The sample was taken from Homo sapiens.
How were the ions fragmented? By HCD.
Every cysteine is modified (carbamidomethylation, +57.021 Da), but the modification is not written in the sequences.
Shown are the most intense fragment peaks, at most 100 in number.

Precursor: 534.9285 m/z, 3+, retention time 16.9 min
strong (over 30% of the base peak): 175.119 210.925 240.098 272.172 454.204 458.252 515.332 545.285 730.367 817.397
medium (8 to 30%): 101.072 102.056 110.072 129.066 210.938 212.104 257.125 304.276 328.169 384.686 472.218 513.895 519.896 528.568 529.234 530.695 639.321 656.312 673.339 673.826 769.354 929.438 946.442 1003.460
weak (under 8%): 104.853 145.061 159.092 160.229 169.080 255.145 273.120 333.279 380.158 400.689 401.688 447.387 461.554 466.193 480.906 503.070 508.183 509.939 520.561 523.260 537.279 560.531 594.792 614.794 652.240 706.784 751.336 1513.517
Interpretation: [+42.0106]-CLRKGESGQSWPR [probable, 90%]
Formula: C67H107N23O21S
Precursor mass error: -6.0 ppm
Bond coverage: 9 of 12
Taxon: Homo sapiens
Precursor neutral mass: 1601.764 Da
Residues the ladder does not order: C1-K4
Assignments: 101.072 Q immonium | 102.056 E immonium | 145.061 internal SG | 159.092 W immonium | 175.119 y1 | 255.145 y2-NH3 | 272.172 y2 | 273.120 internal SGQ | 328.169 y5-H2O^2 | 400.689 y7-NH3^2 | 458.252 y3 | 545.285 y4 | 656.312 y5-NH3 | 673.339 y5 | 730.367 y6 | 817.397 y7 | 946.442 y8 | 1003.460 y9